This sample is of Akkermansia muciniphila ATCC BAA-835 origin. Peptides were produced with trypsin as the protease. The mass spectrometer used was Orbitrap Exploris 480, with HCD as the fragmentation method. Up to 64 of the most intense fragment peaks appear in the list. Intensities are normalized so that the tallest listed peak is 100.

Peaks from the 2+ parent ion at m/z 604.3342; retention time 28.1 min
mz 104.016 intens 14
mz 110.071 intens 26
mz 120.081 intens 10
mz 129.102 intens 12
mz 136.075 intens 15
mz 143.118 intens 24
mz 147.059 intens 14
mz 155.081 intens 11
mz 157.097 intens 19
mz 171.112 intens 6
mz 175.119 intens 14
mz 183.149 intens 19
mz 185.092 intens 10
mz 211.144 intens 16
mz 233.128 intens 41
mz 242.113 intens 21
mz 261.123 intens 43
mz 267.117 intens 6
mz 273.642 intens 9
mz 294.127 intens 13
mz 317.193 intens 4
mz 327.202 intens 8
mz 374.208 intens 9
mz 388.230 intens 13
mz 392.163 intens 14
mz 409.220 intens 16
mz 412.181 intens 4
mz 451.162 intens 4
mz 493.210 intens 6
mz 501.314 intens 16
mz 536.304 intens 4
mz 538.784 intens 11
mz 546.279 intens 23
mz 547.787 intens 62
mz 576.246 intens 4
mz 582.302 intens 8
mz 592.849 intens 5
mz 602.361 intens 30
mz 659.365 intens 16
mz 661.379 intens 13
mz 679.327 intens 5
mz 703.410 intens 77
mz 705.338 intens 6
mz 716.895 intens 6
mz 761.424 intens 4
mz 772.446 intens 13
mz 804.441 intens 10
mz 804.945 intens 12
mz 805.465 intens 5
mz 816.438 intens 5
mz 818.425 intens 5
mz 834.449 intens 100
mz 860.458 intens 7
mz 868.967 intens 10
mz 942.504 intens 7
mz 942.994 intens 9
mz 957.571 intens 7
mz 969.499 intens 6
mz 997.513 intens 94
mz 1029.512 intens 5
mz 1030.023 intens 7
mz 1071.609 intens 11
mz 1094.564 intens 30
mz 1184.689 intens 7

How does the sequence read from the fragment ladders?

At charge 2+, a precursor m/z of 604.3342 gives a neutral mass of 1206.654 Da.

From the C-terminus, the y series, with water plus one proton (19.018) as its origin:
y1 175.119: +156.101 = R
y3 317.193: +142.074 = perhaps A + A
y4 388.230: +71.037 = A
y5 501.314: +113.084 = L/I
y6 602.361: +101.047 = T
y7 703.410: +101.049 = T
y8 834.449: +131.039 = M
y9 997.513: +163.064 = Y
y10 1094.564: +97.051 = P
Step from the last y ion to MH+: 113.10 = L/I

b ions, from the N-terminus, starting at a proton (1.007):
b2 211.144: +210.137 = a mass that would fit L/I + P
b3 374.208: +163.064 = Y

Sequence with mass gaps: LPYMTTLA[gap 142.074]R. Read L as L or I.

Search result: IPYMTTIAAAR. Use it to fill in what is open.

The gap of 142.074 is AA, calculated 142.074.
The peptide's calculated mass is 1206.643 Da.

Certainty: 90%
Fragment ions:
* 175.119 = y1
* 317.193 = y3
* 388.230 = y4
* 501.314 = y5
* 602.361 = y6
* 703.410 = y7
* 834.449 = y8
* 997.513 = y9
* 1094.564 = y10
* 547.787 = y10++
* 211.144 = b2
* 374.208 = b3
* 816.438 = y8-H2O
* 538.784 = y10-H2O++
* 183.149 = a2
* 233.128 = int. PY-CO
* 261.123 = int. PY
* 327.202 = int. IAAA
* 392.163 = int. PYM
* 493.210 = int. PYMT
* 136.075 = imm Y